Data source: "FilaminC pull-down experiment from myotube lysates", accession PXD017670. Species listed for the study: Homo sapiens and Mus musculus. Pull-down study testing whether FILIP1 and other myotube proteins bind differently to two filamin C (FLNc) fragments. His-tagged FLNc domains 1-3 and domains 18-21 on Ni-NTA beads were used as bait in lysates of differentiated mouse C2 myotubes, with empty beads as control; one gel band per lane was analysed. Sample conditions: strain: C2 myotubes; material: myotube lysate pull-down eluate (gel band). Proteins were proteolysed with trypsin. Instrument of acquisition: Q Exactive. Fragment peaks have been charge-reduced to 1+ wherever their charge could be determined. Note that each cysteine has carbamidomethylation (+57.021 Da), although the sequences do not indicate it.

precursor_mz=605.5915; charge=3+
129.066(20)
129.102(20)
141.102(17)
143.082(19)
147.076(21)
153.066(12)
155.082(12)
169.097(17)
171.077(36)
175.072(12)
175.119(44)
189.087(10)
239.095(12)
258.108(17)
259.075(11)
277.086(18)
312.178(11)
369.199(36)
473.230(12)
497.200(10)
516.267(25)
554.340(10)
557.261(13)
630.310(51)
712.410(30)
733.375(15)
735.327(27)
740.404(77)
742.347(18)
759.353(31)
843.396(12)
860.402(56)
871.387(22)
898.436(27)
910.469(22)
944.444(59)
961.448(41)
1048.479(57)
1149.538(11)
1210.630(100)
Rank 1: SSM[Oxidation]EGASTSTTENFGHR (99%)
Modified residues: oxidation on M3 | Elemental formula: C71H111N23O31S | Calculated mass: 1813.7537 Da | Matched intensity: 39% | Bonds covered: 11 of 16 | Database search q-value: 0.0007 | Protein match: F-box only protein 11 (Fbxo11, Q7TPD1) | Location: 120-136 | Species: Mus musculus | Neutral mass: 1813.753 Da | Stretches of unproven order: M3-S7
What each peak is:
y9: 1048.479
y7: 860.402
y5: 630.310
y1: 175.119
y8: 961.448
y3: 369.199
y6: 759.353
y4: 516.267
a2: 147.076
b3-CH4SO: 258.108
b2: 175.072
y10: 1149.538
y2: 312.178